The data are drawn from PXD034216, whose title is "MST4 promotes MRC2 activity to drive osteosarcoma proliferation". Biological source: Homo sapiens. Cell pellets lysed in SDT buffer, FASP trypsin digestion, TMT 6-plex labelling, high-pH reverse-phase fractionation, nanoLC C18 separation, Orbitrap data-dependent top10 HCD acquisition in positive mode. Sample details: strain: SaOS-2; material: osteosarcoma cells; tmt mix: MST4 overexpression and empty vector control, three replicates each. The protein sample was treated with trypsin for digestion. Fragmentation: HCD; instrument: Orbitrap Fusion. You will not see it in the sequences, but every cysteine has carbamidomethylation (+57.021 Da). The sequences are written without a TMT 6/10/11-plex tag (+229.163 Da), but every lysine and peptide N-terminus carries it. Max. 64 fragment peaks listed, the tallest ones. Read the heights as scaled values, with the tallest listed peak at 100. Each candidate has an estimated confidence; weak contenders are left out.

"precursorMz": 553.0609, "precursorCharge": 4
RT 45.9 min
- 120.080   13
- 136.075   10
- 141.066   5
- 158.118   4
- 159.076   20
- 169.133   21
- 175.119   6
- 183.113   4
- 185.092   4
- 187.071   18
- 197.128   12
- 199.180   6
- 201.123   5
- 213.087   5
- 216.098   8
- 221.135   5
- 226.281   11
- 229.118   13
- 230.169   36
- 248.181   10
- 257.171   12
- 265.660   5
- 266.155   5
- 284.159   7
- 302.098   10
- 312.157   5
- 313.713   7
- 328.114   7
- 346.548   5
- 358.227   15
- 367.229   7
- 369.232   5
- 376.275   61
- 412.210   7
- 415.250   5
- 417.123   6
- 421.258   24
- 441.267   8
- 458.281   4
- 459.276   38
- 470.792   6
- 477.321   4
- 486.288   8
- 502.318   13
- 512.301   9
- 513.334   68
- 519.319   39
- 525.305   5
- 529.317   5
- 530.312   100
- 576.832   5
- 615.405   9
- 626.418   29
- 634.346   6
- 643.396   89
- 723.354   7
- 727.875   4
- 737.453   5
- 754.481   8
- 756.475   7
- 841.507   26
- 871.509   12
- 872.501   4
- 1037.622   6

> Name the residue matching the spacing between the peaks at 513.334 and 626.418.
Taking the difference yields 113.084, in agreement with leucine or isoleucine (L/I), residue mass 113.084.

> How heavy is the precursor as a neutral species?
Neutral mass = 4 × (m/z − 1.00728) = 2208.214 Da.

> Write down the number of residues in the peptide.
Its length is 16 residues.

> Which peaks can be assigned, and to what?
- b3, 530.312
- b4, 643.396
- y2, 513.334
- y1, 376.275
- y7^2, 519.319
- b2, 459.276
- tag ion, 230.169
- y3, 626.418
- y5, 841.507
- y5^2, 421.258
- internal PV-CO, 169.133
- internal DA-CO, 159.076
- internal DA, 187.071
- b1, 358.227
- internal LD, 229.118
- a3, 502.318
- y2^2, 257.171
- internal PV, 197.128
- b6, 871.509
- internal DAD, 302.098
- a4, 615.405
- b3-H2O, 512.301
- b2-H2O, 441.267
- internal SQ, 216.098
- y4, 754.481
- internal DDP, 328.114
- b5, 756.475
- internal PVS, 284.159
- y3^2, 313.713
- y6^2, 470.792
- y9^2, 634.346
- internal DADD, 417.123
- y7, 1037.622
- y4-NH3^2, 369.232
- internal LD-CO, 201.123
- internal DP, 213.087
- y8^2, 576.832
- internal PVSQL, 525.305
- y4-NH3, 737.453
- y7^3, 346.548
- internal DPV, 312.157
- internal DP-CO, 185.092

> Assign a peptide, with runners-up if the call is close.
QTALLDADDPVSQLHK
How sure: 99%
Close rivals: nothing close

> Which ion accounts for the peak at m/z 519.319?
m/z 519.319 is y7^2: the last 7 residues (PVSQLHK), charge 2+.

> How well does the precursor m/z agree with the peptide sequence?
The mass error is -0.5 ppm, as the calculated m/z is 553.0612.

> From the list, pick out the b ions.
b1, b2, b3, b4, b5 and b6.